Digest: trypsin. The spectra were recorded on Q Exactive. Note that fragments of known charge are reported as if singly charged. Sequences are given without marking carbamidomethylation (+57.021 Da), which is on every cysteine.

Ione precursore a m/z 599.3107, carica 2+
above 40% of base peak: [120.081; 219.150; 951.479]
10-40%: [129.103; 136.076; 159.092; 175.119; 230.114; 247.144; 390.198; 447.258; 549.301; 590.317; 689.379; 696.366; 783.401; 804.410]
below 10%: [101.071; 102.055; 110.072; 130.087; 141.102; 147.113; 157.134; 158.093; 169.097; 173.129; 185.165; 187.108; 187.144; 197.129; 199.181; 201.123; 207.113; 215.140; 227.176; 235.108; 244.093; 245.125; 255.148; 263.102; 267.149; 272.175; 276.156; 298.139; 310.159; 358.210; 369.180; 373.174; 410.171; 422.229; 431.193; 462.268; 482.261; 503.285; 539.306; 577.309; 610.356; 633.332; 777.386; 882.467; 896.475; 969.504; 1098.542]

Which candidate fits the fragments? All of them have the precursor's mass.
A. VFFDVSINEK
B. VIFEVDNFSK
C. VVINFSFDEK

VFFDVSINEK, listed as A.

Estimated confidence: very strong, 99%
Annotation: y1 at 147.113, y2 at 276.156, y3 at 390.198, y4 at 503.285, y5 at 590.317, y6 at 689.379, y7 at 804.410, y8 at 951.479, y9 at 1098.542, b2 at 247.144, y1-H2O at 129.103, y1-NH3 at 130.087, y3-NH3 at 373.174, a2 at 219.150, internal VS-H2O at 169.097, internal SI-CO at 173.129, internal VS at 187.108, internal SI at 201.123, internal FD-CO at 235.108, internal NE at 244.093, internal FD at 263.102, internal FFD at 410.171, imm(E) at 102.055, imm(F) at 120.081